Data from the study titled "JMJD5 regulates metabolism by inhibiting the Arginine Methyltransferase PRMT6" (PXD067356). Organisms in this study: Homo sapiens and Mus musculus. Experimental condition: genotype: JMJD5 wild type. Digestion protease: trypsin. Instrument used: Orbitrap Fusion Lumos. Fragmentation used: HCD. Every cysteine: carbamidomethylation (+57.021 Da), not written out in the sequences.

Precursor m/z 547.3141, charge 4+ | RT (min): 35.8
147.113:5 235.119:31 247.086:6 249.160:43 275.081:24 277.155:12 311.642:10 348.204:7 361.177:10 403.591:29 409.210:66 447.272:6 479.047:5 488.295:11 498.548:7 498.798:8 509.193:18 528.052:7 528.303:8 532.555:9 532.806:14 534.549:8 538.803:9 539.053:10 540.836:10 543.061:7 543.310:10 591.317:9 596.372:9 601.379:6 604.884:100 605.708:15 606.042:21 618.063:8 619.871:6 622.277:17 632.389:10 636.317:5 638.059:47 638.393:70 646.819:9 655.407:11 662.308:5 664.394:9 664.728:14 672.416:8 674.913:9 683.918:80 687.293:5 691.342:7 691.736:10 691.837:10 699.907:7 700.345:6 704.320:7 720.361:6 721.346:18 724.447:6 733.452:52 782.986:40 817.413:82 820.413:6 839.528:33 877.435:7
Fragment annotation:
mz,ion
147.113,y1+ +K
488.295,y4+ +ARN
601.379,y5+ +L
672.416,y6+ +A
604.884,y11++
403.591,y11+++
655.407,y12++ +T
683.918,y13++ +G
733.452,y14++ +V
782.986,y15++ +V
839.528,y16++ +I
605.708,y17+++ +H
638.059,y18+++ +P
275.081,b2+ +NC
509.193,b4+ +PH
622.277,b5+ +I
311.642,b5++
721.346,b6+ +V
361.177,b6++
820.413,b7+ +V
877.435,b8+ +G
596.372,y11-NH3++
674.913,y13-H2O++
724.447,y14-H2O++
704.320,b6-NH3+
636.317,b12-NH3++
247.086,a2+
543.061,precursor-NH3++++
235.119,int(PH)
348.204,int(PHI)
447.272,int(PHIV)
543.310,precursor-NH3++++ isotope
606.042,y17+++ isotope
638.393,y18+++ isotope
Top candidate: NCPHIVVGTPGRILALARNK, very high
Chemical formula: C95H164N32O25S | Calculated monoisotopic mass: 2185.2266 Da | Precursor error: +0.3 ppm | Matched intensity: 64% | Backbone bonds with an ion: 12 of 19 | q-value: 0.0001 | Measured neutral mass: 2185.227 Da | Order taken from the database: N1-C2, P10-L14, A17-N19